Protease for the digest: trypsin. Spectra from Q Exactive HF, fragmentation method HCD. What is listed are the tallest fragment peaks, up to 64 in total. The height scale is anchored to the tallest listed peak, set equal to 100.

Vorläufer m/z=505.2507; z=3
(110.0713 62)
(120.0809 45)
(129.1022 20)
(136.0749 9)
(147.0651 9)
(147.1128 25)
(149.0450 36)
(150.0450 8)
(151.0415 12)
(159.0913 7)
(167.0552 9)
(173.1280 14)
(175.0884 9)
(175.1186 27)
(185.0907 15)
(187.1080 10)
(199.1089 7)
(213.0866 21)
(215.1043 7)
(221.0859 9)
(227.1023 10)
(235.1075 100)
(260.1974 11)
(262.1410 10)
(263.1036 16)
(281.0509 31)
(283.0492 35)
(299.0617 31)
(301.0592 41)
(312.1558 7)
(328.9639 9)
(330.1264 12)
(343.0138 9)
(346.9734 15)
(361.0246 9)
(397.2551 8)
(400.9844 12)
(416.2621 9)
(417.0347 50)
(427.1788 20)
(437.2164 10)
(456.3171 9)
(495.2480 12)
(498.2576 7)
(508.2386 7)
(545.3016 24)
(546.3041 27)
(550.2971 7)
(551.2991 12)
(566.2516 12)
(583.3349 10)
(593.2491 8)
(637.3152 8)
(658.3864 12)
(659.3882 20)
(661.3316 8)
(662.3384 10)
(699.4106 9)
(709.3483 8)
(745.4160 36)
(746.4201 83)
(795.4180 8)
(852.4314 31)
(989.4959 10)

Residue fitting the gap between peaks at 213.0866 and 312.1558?
Measured gap 99.0692 versus residue mass 99.0684: a match to valine (V).

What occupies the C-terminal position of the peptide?
That is lysine (K).

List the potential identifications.
PDVNVHGPDWHLK, highly likely

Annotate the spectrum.
- 110.0713: Imm-H
- 852.4314: y7
- 147.1128: y1
- 213.0866: b2
- 129.1022: y1-H2O
- 185.0907: a2
- 495.2480: y8 2+
- 260.1974: y2
- 583.3349: y4
- 989.4959: y8
- 397.2551: y3
- 795.4180: y6
- 159.0913: Imm-W
- 312.1558: b3
- 508.2386: b5-NH3

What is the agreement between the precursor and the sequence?
The calculated value is m/z 505.2564, and the resulting error is -11.3 ppm.

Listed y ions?
y1, y2, y3, y4, y6, y7 and y8.